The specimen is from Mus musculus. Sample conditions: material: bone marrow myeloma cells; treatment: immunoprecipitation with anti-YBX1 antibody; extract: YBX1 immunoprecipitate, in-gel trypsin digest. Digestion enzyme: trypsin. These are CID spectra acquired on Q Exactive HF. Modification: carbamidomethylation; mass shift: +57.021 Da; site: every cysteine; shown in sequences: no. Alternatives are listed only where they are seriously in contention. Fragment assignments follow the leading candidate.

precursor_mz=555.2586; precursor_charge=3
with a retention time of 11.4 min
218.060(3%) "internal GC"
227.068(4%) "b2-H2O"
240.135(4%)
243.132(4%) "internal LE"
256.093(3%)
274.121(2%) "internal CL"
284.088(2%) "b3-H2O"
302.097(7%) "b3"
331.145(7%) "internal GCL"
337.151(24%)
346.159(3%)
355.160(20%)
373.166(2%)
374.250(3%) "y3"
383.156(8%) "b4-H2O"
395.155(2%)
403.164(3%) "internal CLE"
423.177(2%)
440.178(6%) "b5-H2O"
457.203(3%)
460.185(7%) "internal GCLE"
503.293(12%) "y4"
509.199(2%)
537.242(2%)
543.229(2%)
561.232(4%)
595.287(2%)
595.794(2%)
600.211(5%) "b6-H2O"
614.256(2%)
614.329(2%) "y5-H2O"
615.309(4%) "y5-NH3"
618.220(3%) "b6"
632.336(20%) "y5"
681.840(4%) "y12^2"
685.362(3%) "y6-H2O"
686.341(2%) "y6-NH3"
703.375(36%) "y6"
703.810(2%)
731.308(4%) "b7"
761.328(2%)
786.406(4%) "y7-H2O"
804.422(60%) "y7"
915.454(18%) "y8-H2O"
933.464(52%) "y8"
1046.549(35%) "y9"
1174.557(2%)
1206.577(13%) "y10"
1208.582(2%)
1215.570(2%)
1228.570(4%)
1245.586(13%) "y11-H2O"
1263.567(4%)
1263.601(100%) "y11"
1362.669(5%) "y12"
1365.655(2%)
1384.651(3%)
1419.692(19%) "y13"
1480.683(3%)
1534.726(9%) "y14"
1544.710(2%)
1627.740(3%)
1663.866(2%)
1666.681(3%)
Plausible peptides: {"EDGVGCLETAEEAKR": "99%"}
Modifications: only the fixed ones
Calculated monoisotopic mass: 1662.7519 Da
Precursor mass error: +1.2 ppm
Share of listed intensity explained: 81%
Bond coverage: 12 of 14
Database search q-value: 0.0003
Protein: Myosin-9 (Myh9, Q8VDD5)
Protein positions: 1374-1388
Neutral mass: 1662.754 Da
Cleavage: one end was not made by the enzyme
Residues whose order the peaks leave open: A13-R15